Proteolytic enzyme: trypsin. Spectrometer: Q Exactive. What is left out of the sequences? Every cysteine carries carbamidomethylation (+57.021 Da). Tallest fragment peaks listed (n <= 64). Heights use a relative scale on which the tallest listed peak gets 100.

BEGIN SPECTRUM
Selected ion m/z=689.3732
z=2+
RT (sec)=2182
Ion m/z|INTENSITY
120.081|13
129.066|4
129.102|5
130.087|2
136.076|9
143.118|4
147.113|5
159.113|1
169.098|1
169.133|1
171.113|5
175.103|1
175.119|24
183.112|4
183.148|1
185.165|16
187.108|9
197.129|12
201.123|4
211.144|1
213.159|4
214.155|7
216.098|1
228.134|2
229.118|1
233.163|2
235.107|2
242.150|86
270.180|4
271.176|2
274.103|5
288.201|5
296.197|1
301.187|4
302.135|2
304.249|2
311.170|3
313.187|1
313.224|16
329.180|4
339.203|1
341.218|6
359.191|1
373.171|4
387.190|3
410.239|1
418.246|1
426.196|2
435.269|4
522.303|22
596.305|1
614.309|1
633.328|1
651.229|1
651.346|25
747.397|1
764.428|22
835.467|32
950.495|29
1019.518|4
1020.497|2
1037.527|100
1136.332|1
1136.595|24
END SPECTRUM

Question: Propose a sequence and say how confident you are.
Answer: AGLVSDAIESFIR
Probability: 99%
Alternatives: -

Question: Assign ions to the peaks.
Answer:
120.081  imm F
129.066  b2
143.118  int. GL-CO
159.113  int. VS-CO
169.098  int. VS-H2O
171.113  int. GL
175.119  y1
185.165  int. LV-CO
187.108  int. VS
213.159  int. LV
214.155  a3
235.107  int. SF
242.150  b3
270.180  int. GLV
271.176  y2-NH3
274.103  int. SDA
288.201  y2
302.135  int. VSD
313.224  a4
341.218  b4
373.171  int. VSDA
387.190  int. SDAI
410.239  b5-H2O
418.246  y3-NH3
435.269  y3
522.303  y4
596.305  b7-H2O
614.309  b7
651.346  y5
747.397  y6-NH3
764.428  y6
835.467  y7
950.495  y8
1019.518  y9-H2O
1020.497  y9-NH3
1037.527  y9
1136.595  y10

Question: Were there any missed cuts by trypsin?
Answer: None.

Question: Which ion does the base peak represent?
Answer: The signal at m/z 1037.527 is annotated y9: the last 9 residues (SDAIESFIR), charge 1+.